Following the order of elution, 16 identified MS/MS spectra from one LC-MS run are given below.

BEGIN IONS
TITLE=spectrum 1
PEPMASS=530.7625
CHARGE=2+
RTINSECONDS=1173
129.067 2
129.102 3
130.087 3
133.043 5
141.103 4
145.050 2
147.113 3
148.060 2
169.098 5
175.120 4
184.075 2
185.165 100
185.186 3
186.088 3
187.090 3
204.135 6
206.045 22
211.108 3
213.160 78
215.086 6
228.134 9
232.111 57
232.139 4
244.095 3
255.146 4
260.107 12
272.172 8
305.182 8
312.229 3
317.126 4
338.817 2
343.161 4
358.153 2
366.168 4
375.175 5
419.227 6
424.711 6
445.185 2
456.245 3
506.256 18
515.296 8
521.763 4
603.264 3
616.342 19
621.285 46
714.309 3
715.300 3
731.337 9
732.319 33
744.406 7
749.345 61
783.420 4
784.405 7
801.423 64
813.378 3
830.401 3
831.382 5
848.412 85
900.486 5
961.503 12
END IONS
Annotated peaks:
801.423: y8
232.111: a2
616.342: y6
260.107: b2
272.172: y2
515.296: y5
784.405: y8-NH3
744.406: y7
133.043: a1
900.486: y9
521.763: parent-H2O^2
175.120: y1
317.126: b3
783.420: y8-H2O
255.146: y2-NH3
603.264: b6
445.185: b4
Possible identities:
1. C[Carbamidomethyl]VGQTGSVPR 0.99
Protein match: Probable beta-glucosidase A (bglA, Q2UUD6)
Looks chimeric with: VLVQDSNTGK [z=2] - y1 147.113, y2 204.135, b2 213.160, y3 305.182, b3 312.229, y4 419.227, y5 506.256, y6 621.285, y7 749.345, y8 848.412, y9 961.503

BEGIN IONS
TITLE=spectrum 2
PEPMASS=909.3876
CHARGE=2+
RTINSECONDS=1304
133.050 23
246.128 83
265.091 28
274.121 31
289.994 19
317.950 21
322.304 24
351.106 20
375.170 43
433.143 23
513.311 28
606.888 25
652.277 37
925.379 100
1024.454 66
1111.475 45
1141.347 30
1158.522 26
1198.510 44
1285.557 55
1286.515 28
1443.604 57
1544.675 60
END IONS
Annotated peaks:
925.379: y9
246.128: a2
1024.454: y10
1544.675: y16
1443.604: y15
1285.557: y13
1111.475: y11
1198.510: y12
375.170: b3
652.277: y6
274.121: b2
Possible identities:
1. C[Carbamidomethyl]LTGTSSSVGSESC[Carbamidomethyl]NGSK 0.90
Protein match: Probable alpha-galactosidase A (aglA, Q2UT06)

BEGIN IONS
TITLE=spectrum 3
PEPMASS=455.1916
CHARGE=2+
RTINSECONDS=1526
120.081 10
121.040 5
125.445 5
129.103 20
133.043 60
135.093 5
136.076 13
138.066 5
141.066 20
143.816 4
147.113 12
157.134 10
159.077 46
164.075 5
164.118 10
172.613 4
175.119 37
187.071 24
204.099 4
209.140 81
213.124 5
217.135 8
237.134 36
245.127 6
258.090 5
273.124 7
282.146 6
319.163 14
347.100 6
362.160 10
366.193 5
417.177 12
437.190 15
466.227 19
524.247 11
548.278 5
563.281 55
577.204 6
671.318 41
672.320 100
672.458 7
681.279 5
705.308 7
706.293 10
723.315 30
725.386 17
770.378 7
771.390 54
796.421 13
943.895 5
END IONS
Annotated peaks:
133.043: imm C(cam)
563.281: y5
159.077: a2
723.315: y6
187.071: b2
129.103: y1-H2O
466.227: y4
319.163: y3
147.113: y1
417.177: int PFGD
120.081: imm F
362.160: y6^2
706.293: y6-NH3
705.308: y6-H2O
347.100: b3
282.146: y5^2
Possible identities:
1. GEC[Carbamidomethyl]PFGDK 0.98
Protein match: probable leucine aminopeptidase 2 (lap2, Q2ULM2)

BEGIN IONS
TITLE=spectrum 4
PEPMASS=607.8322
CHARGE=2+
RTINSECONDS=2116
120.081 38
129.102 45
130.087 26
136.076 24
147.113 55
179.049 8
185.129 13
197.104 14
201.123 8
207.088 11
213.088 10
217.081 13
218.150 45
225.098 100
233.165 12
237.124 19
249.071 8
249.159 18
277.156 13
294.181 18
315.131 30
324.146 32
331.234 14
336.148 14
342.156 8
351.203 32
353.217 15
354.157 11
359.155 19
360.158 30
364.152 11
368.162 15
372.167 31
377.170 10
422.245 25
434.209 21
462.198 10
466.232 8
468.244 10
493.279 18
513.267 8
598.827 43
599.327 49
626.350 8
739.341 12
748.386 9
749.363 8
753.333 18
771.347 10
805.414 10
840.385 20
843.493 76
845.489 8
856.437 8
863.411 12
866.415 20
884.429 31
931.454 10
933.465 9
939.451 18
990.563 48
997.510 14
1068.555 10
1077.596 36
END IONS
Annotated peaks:
225.098: b2
843.493: y8
147.113: y1
599.327: parent-H2O^2 iso1
990.563: y9
218.150: y2
129.102: y1-H2O
598.827: parent-H2O^2
120.081: imm F
1077.596: y10
884.429: b8
372.167: b3
130.087: y1-NH3
866.415: b8-H2O
753.333: b7-H2O
331.234: y3
997.510: b9
197.104: a2
185.129: int IA
354.157: b3-H2O
207.088: b2-H2O
771.347: b7
377.170: b7-H2O^2
1068.555: b10
513.267: int PQSSL
856.437: a8
626.350: int PQSSLI
201.123: y2-NH3
Possible identities:
1. HSFPQSSLIAK 0.99
Protein match: Leucine aminopeptidase A (lapA, Q2U1F3)

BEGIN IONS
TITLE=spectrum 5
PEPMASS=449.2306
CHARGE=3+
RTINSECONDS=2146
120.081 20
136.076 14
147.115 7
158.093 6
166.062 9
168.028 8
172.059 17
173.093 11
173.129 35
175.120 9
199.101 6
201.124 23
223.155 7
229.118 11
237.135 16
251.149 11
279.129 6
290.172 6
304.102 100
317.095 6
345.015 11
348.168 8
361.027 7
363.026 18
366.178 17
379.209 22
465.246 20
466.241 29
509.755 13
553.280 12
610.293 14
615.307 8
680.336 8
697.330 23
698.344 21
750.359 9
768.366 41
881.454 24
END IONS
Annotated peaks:
768.366: y8
466.241: y4
881.454: y9
697.330: y7
201.124: a2
379.209: y3
120.081: imm F
465.246: b4
366.178: int EVH
237.135: int VH
610.293: y6
509.755: y10^2
553.280: y5
229.118: b2
251.149: int HI
750.359: y8-H2O
175.120: y1
615.307: y12-NH3^2
348.168: int EVH-H2O
223.155: int HI-CO
158.093: y1-NH3
Possible identities:
1. VEVHIASGSSGFR 0.99
Protein match: DNA, SC003 (AO090003000935, Q2UK66)

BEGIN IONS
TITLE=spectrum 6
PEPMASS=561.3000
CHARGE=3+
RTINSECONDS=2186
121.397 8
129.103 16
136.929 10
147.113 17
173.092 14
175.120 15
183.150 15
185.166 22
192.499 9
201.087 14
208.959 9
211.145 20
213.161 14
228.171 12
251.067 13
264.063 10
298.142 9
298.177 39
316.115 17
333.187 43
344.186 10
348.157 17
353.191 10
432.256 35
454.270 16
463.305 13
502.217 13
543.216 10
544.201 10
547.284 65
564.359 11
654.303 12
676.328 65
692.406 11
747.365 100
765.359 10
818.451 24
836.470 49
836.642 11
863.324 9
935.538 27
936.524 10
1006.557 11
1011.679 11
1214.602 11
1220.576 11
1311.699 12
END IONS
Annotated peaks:
747.365: y7
676.328: y6
547.284: y5
836.470: b8
333.187: y3
432.256: y4
935.538: b9
818.451: b8-H2O
185.166: a2
316.115: int AED
175.120: y1
173.092: int AE-CO
201.087: int AE
213.161: b2
463.305: b4
692.406: b6
1006.557: b10
564.359: b5
Possible identities:
1. LVLHTQSGVAEDVSAR 0.99
Protein match: DNA, SC011 (AO090011000198, Q2U128)

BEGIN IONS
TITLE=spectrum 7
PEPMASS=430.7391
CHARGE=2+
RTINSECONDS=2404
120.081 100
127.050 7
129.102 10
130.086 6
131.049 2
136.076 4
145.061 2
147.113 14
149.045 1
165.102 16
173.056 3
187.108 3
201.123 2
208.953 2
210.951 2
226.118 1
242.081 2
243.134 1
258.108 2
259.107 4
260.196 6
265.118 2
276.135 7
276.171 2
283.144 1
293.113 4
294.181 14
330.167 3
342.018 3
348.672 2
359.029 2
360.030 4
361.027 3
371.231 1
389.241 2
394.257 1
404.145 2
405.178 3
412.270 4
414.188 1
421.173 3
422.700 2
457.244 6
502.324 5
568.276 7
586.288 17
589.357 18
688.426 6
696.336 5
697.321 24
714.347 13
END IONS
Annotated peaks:
589.357: y5
147.113: y1
129.102: y1-H2O
130.086: y1-NH3
260.196: y2
688.426: y6
502.324: y4
173.056: b2
145.061: a2
389.241: y3
371.231: y3-H2O
Possible identities:
1. GDVSLELK 0.99
Protein match: DNA, SC005 (AO090005000254, Q2USX2)

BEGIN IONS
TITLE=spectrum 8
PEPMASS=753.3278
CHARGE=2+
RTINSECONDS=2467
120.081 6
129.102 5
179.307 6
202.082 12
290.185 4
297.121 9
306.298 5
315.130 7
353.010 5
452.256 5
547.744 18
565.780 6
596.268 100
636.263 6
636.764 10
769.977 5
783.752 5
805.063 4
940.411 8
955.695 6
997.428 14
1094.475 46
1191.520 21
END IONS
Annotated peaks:
596.268: y11^2
1094.475: y10
1191.520: y11
547.744: y10^2
997.428: y9
202.082: int SN
297.121: b3-H2O
940.411: y8
315.130: b3
120.081: imm F
129.102: y1-H2O
452.256: y4
Possible identities:
1. [Acetyl]-ASNPPGPC[Carbamidomethyl]C[Carbamidomethyl]ATGFK 0.90
Protein match: DNA, SC003 (AO090003000393, Q2ULI9)

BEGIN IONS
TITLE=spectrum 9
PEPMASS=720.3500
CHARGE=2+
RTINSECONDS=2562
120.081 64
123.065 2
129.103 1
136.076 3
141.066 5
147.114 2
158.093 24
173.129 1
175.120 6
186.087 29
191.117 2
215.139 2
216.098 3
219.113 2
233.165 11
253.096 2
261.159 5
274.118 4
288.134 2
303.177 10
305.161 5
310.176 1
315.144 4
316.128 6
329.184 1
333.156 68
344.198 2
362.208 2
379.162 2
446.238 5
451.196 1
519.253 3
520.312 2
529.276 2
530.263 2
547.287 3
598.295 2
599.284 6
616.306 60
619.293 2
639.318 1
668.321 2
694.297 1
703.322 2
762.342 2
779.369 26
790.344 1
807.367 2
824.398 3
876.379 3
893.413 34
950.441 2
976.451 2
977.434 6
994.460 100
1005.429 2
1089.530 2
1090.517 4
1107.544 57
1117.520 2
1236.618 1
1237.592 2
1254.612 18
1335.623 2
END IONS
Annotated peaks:
994.460: y8
333.156: b3
120.081: imm F
616.306: y5
1107.544: y9
893.413: y7
186.087: b2
779.369: y6
158.093: a2
1254.612: y10
233.165: int FI-CO
303.177: y2
599.284: y5-NH3
977.434: y8-NH3
316.128: b3-NH3
175.120: y1
446.238: b4
261.159: int FI
305.161: a3
1090.517: y9-NH3
315.144: b3-H2O
519.253: y4
824.398: b7
876.379: y7-NH3
136.076: imm Y
216.098: int TN
547.287: b5
619.293: y10-NH3^2
807.367: b7-NH3
976.451: y8-H2O
1237.592: y10-NH3
1089.530: y9-H2O
530.263: b5-NH3
362.208: int FIT
344.198: int FIT-H2O
529.276: b5-H2O
379.162: int TNY
215.139: int IT
219.113: int AF
762.342: y6-NH3
598.295: y5-H2O
191.117: int AF-CO
329.184: int ITN
Possible identities:
1. NAFITNYPSEQR 0.99
Protein match: DNA, SC102 (AO090102000564, Q2UA33)

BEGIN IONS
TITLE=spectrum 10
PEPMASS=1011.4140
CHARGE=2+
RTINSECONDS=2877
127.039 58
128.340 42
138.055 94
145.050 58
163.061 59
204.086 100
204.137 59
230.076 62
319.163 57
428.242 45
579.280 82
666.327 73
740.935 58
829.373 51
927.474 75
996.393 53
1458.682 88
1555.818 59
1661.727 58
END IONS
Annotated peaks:
1458.682: y13
579.280: y5
230.076: b2
204.137: y2
319.163: y3
829.373: y7
Possible identities:
1. NDSC[Carbamidomethyl]SPTSGTWYSPYDGK 0.90
Protein match: DNA, SC012 (AO090012000695, Q2UC87)

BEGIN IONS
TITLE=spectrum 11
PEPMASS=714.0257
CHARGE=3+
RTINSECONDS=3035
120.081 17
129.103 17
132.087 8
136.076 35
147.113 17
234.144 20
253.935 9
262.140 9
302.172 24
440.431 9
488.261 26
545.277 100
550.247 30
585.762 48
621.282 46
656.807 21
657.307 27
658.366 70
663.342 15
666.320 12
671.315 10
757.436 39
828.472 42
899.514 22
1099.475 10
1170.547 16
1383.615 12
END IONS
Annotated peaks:
545.277: y6
658.366: y7
585.762: b12^2
621.282: b13^2
828.472: y9
757.436: y8
550.247: b11^2
657.307: b14^2 iso1
488.261: y5
899.514: y10
656.807: b14^2
120.081: imm F
1383.615: b15
1099.475: b11
Possible identities:
1. AIHATFDNDGGAAAAVLGGNAAR 0.90
Protein match: DNA, SC113 (AO090120000370, Q2U658)

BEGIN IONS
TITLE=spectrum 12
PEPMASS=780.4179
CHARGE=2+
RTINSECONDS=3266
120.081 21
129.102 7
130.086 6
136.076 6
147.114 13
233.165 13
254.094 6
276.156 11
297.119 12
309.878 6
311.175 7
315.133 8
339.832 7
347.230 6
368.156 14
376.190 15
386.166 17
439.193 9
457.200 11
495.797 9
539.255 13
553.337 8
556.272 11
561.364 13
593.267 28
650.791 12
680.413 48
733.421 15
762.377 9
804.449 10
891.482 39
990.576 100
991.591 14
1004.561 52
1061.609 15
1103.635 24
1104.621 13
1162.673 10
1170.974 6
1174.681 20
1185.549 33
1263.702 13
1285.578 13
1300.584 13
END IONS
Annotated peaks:
1004.561: y10
891.482: y9
1103.635: y11
1174.681: y12
386.166: b4
733.421: y7
368.156: b4-H2O
539.255: b6-NH3
147.114: y1
561.364: y5
297.119: b3-H2O
457.200: b5
556.272: b6
804.449: y8
439.193: b5-H2O
315.133: b3
129.102: y1-H2O
347.230: y3
130.086: y1-NH3
Possible identities:
1. EANAAVLSAGDTLSIK 0.99
Protein match: DNA, SC005 (AO090005000326, Q2USR2)
Looks chimeric with: AILTTAPNVPPPITR [z=2] - y6 680.413, y9 990.576, y10 1061.609, y12 1263.702

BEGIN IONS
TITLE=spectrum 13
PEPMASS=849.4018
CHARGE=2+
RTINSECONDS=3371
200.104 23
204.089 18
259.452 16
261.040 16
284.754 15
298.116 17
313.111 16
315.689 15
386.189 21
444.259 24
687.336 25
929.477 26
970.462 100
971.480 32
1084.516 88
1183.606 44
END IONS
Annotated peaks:
970.462: y8
1084.516: y9
1183.606: y10
687.336: y6
444.259: y4
200.104: int AQ
298.116: b2-H2O
Possible identities:
1. EWAQVNPWNEPTAR 0.90
Protein match: DNA, SC010 (AO090010000028, Q2TXS6)

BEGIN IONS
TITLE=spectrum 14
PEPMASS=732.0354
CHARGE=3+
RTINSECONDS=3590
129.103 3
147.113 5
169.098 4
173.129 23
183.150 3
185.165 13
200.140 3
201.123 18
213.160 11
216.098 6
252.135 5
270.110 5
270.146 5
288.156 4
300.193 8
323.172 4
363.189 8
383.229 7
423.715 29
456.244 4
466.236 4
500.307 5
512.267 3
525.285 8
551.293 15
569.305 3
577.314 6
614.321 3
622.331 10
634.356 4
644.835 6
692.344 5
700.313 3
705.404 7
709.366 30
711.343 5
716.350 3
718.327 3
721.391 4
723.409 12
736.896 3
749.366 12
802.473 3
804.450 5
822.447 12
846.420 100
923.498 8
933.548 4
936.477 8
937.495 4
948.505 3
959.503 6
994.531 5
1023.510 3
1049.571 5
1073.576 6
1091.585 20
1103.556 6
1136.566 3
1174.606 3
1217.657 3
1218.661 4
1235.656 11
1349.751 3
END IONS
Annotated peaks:
709.366: y7
173.129: a2
1091.585: y11
201.123: b2
551.293: y5
822.447: y8
622.331: y6
923.498: y9
300.193: int VSL
383.229: b4-H2O
216.098: int SAG
644.835: y13-H2O^2
1073.576: y11-H2O
500.307: b5
270.146: b3-H2O
994.531: y10
288.156: b3
Possible identities:
1. TVSLVEDGSNTPATLSAGTFAR 0.90
Protein match: DNA, SC103 (AO090103000376, Q2TY64)

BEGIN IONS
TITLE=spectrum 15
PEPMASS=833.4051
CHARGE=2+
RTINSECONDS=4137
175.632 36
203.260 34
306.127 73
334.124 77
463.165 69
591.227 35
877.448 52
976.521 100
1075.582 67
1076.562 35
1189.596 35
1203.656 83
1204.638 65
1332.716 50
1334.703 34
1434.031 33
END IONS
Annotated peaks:
976.521: y8
1203.656: y10
334.124: b2
306.127: a2
463.165: b3
1075.582: y9
877.448: y7
1332.716: y11
591.227: b4
Possible identities:
1. M[Oxidation]WEQVVNVNEVFR 0.90
Protein match: DNA, SC111 (AO090701000315, Q2U8S1)

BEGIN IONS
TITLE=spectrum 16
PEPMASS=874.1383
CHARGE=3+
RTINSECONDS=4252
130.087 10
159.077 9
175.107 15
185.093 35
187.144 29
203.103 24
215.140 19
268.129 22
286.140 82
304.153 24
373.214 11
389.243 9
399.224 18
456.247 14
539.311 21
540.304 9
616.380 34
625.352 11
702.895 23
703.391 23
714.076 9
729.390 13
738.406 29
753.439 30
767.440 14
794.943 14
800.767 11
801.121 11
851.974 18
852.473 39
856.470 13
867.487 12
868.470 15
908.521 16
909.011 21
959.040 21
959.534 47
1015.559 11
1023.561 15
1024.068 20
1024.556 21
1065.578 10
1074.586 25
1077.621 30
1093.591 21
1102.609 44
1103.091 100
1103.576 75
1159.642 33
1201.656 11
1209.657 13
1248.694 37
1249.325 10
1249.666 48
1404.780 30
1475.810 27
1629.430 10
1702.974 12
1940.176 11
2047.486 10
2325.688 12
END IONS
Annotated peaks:
286.140: b3-H2O
959.534: y19^2 iso1
1102.609: y22^2
1248.694: y12
185.093: b2-H2O
616.380: y6
1077.621: y10
1404.780: y14
753.439: y7
187.144: int TL-CO
738.406: y15^2
1475.810: y15
203.103: b2
304.153: b3
703.391: y14^2 iso1
702.895: y14^2
539.311: y10^2
959.040: y19^2
1093.591: y22-H2O^2
1024.068: y20^2 iso1
215.140: int TL
851.974: y17^2
399.224: b4-H2O
908.521: y18^2
175.107: a2
1023.561: y20^2
868.470: parent-NH3^3
456.247: b5-H2O
794.943: y16^2
729.390: y15-H2O^2
1209.657: y24^2
867.487: y8
1065.578: y21-NH3^2
159.077: int GT
Possible identities:
1. TTTLGTETLNLAGVGNPLNHGTGLIR 0.99
Protein match: DNA, SC102 (AO090102000152, Q2UB14)

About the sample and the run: Organisms in this study: Lathyrus oleraceus and Aspergillus oryzae RIB40. The study asks how spore inoculum size affects solid-state fermentation of whole yellow pea by Aspergillus oryzae, grown for 7 days. Aqueous extracts of colonized peas from different inoculum sizes were compared by secretome proteomics, alongside enzyme assays, colonization, biomass loss and sporulation. Experimental condition: material: aqueous extract of colonized pea; time: 7 days; medium: whole yellow pea (solid-state fermentation). Cleaved with trypsin. The measurements were made on Orbitrap Exploris 480.